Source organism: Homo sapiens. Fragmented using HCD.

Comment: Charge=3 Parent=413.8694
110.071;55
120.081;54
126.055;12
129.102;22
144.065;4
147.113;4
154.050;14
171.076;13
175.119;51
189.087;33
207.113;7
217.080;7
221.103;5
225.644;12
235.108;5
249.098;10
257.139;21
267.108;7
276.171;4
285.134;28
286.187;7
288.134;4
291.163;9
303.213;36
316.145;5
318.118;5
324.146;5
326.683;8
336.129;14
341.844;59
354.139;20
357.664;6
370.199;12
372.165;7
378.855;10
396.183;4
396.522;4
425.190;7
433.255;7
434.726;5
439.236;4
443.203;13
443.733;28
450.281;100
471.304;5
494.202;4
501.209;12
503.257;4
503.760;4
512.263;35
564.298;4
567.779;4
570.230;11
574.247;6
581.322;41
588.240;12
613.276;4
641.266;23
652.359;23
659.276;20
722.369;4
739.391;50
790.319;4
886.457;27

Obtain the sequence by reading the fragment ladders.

Precursor m/z 413.8694, charge 3+, neutral mass 1238.586 Da.

In the y series, reading runs from the C-terminus and begins at water plus a proton (19.018):
y1 175.119: +156.101 = R
y2 303.213: +128.094 = K
y3 450.281: +147.068 = F
y4 581.322: +131.041 = M
y5 652.359: +71.037 = A
y6 739.391: +87.032 = S
y7 886.457: +147.066 = F
Between the last y ion and the whole peptide (MH+): 353.14 = an unread stretch

b series, reading in from the N-terminus, initial value a proton (1.007):
b2 217.080: +216.073 = perhaps D + T, or E + S (order unknown)
b3 354.139: +137.059 = H
b4 501.209: +147.070 = F
b5 588.240: +87.031 = S
b6 659.276: +71.036 = A
b7 790.319: +131.043 = M
Delta mass, final b ion to full peptide (MH+ minus water): 431.26 = an unread stretch

Partial sequence: (216.073 Da)HFSAMFKR.

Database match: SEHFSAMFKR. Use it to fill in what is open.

- SE: calculated 216.075, observed 216.073
Whole peptide: calculated 1238.587 Da, measured 1238.586.

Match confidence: secure, 99%
Annotated peaks:
175.119,y1
303.213,y2
450.281,y3
225.644,y3 2+
581.322,y4
291.163,y4 2+
652.359,y5
326.683,y5 2+
739.391,y6
370.199,y6 2+
886.457,y7
443.733,y7 2+
512.263,y8 2+
341.844,y8 3+
217.080,b2
354.139,b3
501.209,b4
588.240,b5
659.276,b6
790.319,b7
286.187,y2-NH3
433.255,y3-NH3
564.298,y4-NH3
722.369,y6-NH3
434.726,y7-H2O 2+
503.257,y8-H2O 2+
567.779,y9-H2O 2+
336.129,b3-H2O
570.230,b5-H2O
641.266,b6-H2O
189.087,a2
207.113,int FS-CO
235.108,int FS
249.098,int EH-H2O
257.139,int HF-CO
267.108,int EH
276.171,int FK
285.134,int HF
372.165,int HFS
443.203,int HFSA
110.071,immonium H
120.081,immonium F
503.760,y8-H2O 2+ 13C